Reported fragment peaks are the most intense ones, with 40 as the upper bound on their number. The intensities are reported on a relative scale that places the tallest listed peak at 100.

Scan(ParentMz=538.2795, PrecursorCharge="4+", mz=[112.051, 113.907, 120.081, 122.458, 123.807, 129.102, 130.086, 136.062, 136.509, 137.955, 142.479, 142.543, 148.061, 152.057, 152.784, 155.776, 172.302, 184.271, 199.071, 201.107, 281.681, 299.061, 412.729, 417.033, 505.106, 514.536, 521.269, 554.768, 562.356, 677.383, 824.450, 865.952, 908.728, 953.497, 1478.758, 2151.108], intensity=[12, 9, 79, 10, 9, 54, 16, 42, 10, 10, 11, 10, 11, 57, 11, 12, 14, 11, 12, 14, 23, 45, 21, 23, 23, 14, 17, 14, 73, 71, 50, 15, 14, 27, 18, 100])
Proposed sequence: [Acetyl]-ADKKPDVSQVSEFDSSKLK [0.60]
Precursor neutral mass: 2149.089 Da
Interpreted peaks:
120.081: F immonium
562.356: y5
677.383: y6
129.102: y1-H2O
824.450: y7
953.497: y8
281.681: y5^2
412.729: y7^2
130.086: y1-NH3

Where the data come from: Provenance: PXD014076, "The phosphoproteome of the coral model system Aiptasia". Origin (species): Exaiptasia diaphana. Sample details: material: whole anemones; extract: TiO2 phosphopeptide enrichment after high pH fractionation. The proteins had been digested by trypsin. Processing: isotope clusters collapsed and converted to charge 1; other peaks left as measured.